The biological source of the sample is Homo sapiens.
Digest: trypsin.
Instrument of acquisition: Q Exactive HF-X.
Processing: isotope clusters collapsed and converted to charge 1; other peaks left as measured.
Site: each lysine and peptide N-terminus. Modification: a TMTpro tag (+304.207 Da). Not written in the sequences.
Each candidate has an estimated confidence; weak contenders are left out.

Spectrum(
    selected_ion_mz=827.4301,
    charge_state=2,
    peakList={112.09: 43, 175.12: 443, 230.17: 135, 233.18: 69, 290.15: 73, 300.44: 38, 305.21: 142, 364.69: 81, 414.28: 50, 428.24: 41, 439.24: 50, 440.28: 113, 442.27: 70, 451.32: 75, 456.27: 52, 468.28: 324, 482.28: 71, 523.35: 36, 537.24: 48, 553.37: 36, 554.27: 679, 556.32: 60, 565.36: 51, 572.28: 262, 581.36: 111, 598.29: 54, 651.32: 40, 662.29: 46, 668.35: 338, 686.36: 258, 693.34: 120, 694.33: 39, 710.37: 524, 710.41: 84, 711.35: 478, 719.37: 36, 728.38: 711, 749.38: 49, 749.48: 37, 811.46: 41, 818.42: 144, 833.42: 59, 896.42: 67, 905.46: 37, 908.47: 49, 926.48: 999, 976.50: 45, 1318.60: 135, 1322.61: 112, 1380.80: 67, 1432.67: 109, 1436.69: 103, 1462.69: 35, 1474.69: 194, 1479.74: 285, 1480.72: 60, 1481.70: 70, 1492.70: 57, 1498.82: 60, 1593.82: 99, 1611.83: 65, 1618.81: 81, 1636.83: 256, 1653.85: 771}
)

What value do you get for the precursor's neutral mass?
1652.846 Da = 2 × (m/z − 1.00728).

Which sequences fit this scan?
YIETDPANRDR [near certain]

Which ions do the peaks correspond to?
112.09,imm R-NH3
175.12,y1
290.15,y2
305.21,whole tag
364.69,y6++
428.24,y3-H2O
439.24,internal PANR
440.28,a1
468.28,b1
553.37,a2
554.27,internal PANRD
581.36,b2
710.37,y6-H2O
710.41,b3
711.35,y6-NH3
728.38,y6
811.46,b4
818.42,precursor-H2O++
908.47,b5-H2O
926.48,b5
1479.74,b10
1653.85,precursor